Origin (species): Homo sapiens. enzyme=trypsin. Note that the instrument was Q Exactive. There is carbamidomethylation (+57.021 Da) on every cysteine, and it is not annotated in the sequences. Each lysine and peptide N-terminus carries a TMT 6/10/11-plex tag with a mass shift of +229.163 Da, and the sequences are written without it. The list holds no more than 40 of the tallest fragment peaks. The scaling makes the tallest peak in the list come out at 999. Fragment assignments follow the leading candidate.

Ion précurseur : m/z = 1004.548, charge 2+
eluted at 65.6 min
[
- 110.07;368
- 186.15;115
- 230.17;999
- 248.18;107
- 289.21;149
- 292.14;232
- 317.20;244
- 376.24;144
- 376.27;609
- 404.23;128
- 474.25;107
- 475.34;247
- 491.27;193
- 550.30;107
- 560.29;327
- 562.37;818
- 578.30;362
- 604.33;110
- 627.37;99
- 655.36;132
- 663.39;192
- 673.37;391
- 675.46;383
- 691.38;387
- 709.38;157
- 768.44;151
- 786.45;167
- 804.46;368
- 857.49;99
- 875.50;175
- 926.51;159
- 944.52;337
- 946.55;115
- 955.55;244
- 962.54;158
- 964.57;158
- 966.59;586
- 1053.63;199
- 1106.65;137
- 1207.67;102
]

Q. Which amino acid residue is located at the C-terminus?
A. Lysine (K).

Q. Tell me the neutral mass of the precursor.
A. First m/z − 1.00728, then × 2: 2007.081 Da.

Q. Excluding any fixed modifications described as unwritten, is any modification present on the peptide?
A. Yes (phosphorylation on S8).

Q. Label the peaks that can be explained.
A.
* 376.27 = y1 +K
* 475.34 = y2 +V
* 562.37 = y3 +S
* 675.46 = y4 +I
* 966.59 = y7 +PGH
* 317.20 = b1 +S
* 404.23 = b2 +S
* 491.27 = b3 +S
* 578.30 = b4 +S
* 691.38 = b5 +L
* 804.46 = b6 +L
* 875.50 = b7 +A
* 1106.65 = y9-H3PO4
* 560.29 = b4-H2O
* 673.37 = b5-H2O
* 786.45 = b6-H2O
* 857.49 = b7-H2O
* 944.52 = b8-H3PO4
* 289.21 = a1
* 376.24 = a2
* 550.30 = a4
* 663.39 = a5
* 955.55 = p-H3PO4^2
* 292.14 = PGH internal
* 110.07 = imm. H
* 230.17 = tag ion

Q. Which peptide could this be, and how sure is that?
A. SSSSLLAS[+79.9663]PGHISVK
Confidence: confident
Close rivals: -

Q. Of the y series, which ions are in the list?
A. y1, y2, y3, y4 and y7.

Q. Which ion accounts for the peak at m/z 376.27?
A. The ion y1 accounts for m/z 376.27: the last residue (K), charge 1+.

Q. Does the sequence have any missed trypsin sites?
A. Count: 0.

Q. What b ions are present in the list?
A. b1, b2, b3, b4, b5, b6 and b7.